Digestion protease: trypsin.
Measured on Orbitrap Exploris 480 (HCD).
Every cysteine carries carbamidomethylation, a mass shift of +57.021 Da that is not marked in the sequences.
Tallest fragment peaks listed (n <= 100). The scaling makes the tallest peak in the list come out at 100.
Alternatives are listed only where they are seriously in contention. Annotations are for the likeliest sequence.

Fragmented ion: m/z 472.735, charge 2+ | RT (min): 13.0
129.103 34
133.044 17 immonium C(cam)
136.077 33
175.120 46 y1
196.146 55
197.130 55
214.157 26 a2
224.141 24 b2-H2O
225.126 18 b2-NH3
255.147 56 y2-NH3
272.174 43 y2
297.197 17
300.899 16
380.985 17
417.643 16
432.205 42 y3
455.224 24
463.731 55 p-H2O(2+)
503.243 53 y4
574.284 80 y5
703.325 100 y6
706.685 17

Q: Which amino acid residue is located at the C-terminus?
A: R, arginine.

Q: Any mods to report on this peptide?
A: No reportable modification.

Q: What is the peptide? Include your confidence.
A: QLEAACPR
Confidence in the match: 99%
Lower-ranked matches: none

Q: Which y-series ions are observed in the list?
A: y1, y2, y3, y4, y5 and y6.